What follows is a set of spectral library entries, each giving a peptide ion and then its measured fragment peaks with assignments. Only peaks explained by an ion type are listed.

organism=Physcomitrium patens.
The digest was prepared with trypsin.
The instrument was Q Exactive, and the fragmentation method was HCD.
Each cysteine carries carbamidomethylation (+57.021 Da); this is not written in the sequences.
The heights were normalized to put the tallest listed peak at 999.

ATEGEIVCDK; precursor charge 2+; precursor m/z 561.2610
[
mz 102.055 intensity 300 "immonium E"
mz 129.102 intensity 999 "y1-H2O"
mz 130.086 intensity 161 "y1-NH3"
mz 145.097 intensity 342 "a2"
mz 147.113 intensity 426 "y1"
mz 155.080 intensity 225 "b2-H2O"
mz 173.093 intensity 175 "b2"
mz 422.169 intensity 495 "y3"
mz 521.242 intensity 298 "y4"
mz 634.318 intensity 352 "y5"
mz 820.388 intensity 425 "y7"
]
Reliability: 99%

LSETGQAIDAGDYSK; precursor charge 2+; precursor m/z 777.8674
[
mz 102.055 intensity 355 "immonium E"
mz 173.128 intensity 280 "a2"
mz 183.112 intensity 337 "b2-H2O"
mz 186.086 intensity 130 "internal-GQ"
mz 201.123 intensity 383 "b2"
mz 213.087 intensity 191 "internal-ET-H2O"
mz 217.082 intensity 193 "internal-SE"
mz 231.098 intensity 187 "internal-ET"
mz 234.144 intensity 259 "y2"
mz 287.134 intensity 253 "internal-TGQ"
mz 312.154 intensity 307 "b3-H2O"
mz 318.130 intensity 263 "internal-SET"
mz 330.169 intensity 173 "b3"
mz 413.207 intensity 185 "b4-H2O"
mz 431.219 intensity 172 "b4"
mz 569.256 intensity 341 "y5"
mz 640.290 intensity 526 "y6"
mz 755.319 intensity 999 "y7"
mz 868.410 intensity 653 "y8"
mz 939.436 intensity 807 "y9"
mz 1067.494 intensity 251 "y10"
mz 1124.530 intensity 666 "y11"
mz 1225.551 intensity 524 "y12"
]
Reliability: 99%